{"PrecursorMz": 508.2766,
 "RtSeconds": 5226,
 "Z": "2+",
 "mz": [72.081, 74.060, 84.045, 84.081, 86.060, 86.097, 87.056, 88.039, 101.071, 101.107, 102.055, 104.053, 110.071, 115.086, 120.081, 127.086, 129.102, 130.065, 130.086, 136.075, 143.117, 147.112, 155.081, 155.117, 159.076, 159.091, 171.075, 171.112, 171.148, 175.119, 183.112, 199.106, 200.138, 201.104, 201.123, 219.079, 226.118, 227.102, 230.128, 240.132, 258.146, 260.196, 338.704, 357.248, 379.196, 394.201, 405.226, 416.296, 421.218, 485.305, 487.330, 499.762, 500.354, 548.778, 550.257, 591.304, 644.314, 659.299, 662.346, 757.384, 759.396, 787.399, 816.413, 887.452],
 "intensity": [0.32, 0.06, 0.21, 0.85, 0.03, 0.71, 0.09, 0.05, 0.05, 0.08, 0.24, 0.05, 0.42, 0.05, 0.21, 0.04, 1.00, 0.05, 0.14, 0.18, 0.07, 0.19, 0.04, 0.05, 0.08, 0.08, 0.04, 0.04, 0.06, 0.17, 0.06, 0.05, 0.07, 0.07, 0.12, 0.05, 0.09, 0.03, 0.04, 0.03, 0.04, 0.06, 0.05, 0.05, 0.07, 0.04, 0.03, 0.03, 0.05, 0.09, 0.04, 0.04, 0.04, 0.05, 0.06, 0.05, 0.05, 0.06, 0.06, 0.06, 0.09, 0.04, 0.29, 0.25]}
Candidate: KAGPAWMVR
Confidence in the match: 99%
PTMs: none; Elemental formula: C46H74N14O10S; Share of listed intensity explained: 33%; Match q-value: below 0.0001; Order taken from the database: M7-V8
Assigned peaks:
- y1, 175.119
- y3, 405.226
- y4, 591.304
- y5, 662.346
- y6, 759.396
- y7, 816.413
- y8, 887.452
- b2, 200.138
- b8 2+, 421.218
- b2-NH3, 183.112
- b3-NH3, 240.132
- a1, 101.107
- precursor-NH3 2+, 499.762
- internal AGP, 226.118
- Imm-V, 72.081
- Imm-K-NH3, 84.081
- Imm-M, 104.053
- Imm-W, 159.091

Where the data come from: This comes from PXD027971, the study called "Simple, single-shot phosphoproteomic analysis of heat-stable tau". Species in the dataset: Macaca mulatta and Rattus norvegicus. Sample details: material: dorsolateral prefrontal cortex; time: 25.3 years of age; age group: aged; extract: heat-stable fraction, total lysate (unenriched). Cleavage enzyme: trypsin. Tandem mass spectra were obtained on Q Exactive.